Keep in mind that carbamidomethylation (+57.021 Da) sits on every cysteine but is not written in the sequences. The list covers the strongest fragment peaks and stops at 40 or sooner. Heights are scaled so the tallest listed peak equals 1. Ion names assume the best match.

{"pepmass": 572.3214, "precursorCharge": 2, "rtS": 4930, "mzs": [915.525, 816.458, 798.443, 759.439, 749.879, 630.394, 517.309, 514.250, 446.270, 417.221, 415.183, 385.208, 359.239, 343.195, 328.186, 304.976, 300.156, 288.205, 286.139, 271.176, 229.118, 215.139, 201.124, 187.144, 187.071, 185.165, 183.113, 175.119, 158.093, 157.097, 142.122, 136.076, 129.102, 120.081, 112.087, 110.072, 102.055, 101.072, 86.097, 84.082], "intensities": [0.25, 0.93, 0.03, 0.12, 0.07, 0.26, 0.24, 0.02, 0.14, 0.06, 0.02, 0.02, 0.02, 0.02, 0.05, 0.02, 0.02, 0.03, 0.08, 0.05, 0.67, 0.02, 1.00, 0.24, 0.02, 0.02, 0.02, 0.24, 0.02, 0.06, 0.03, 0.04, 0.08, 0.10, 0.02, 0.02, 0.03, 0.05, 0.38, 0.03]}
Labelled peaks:
175.12,y1
288.21,y2
359.24,y3
446.27,y4
517.31,y5
630.39,y6
759.44,y7
816.46,y8
915.53,y9
229.12,b2
328.19,b3
385.21,b4
514.25,b5
158.09,y1-NH3
271.18,y2-NH3
798.44,y8-H2O
201.12,a2
129.10,internal VG-CO
157.10,internal VG
187.07,internal GE
286.14,internal VGE
300.16,internal GEL
343.20,internal LASA
86.10,Imm-L/I
102.06,Imm-E
112.09,Imm-R-NH3
Peptide matches:
1) DLVGELASAIR: confident
Modified residues: none; Formula: C49H86N14O17; Calculated monoisotopic mass: 1142.6295 Da; Intensity explained: 87%; Cleavages seen: 9 of 10; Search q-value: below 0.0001; Precursor neutral mass: 1142.628 Da

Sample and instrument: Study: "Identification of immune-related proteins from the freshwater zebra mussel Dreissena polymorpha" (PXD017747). Species of origin: Dreissena polymorpha. The protease here was trypsin. The experiment used Q Exactive HF as its mass spectrometer.